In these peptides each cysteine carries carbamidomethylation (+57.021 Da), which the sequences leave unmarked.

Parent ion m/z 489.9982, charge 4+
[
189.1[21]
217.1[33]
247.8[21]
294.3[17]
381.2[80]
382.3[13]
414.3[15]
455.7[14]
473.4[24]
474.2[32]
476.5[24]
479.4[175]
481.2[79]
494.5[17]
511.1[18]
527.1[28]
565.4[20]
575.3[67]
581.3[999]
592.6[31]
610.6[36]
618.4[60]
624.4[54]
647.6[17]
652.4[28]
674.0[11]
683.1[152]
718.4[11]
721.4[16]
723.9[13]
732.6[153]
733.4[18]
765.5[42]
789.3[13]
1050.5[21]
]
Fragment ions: y3 (381.2), y4(2+) (247.8), y10(2+) (592.6), y12(3+) (481.2), b2 (217.1), b8 (1050.5), b11(2+) (683.1), b12(2+) (732.6), a2 (189.1), y3 M+1 (382.3)
Peptide candidates:
1. SEYHEQYLKDAVLSFK, probability 0.99
Modified residues: none
Monoisotopic mass: 1955.9629 Da
Matched intensity: 25%
Backbone bonds with an ion: 7 of 15
Protein match: 5-methyltetrahydropteroyltriglutamate--homocysteine methyltransferase (metE, A6QE38)
Position in protein: 600-615
Organism: Staphylococcus aureus
Measured neutral mass: 1955.964 Da
Residues whose order the peaks leave open: S1-E2, Y3-H4, E5-Q6, Y7-L8, K9-A11, S14-K16

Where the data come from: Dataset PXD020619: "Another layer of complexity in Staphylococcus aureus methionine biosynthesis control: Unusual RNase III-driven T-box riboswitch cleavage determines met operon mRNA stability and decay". Species sampled: Staphylococcus aureus subsp. aureus str. Newman. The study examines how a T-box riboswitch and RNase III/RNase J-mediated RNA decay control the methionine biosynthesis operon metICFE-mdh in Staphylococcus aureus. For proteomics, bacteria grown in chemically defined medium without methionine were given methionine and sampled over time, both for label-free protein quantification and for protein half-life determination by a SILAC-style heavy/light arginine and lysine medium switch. Recorded for this sample: strain: Newman; material: cells; medium: chemically defined medium without methionine; treatment: methionine addition after methionine deprivation; dose: 10 mM methionine. The digestion used trypsin. The fragment scans are low resolution (about ±0.5 m/z).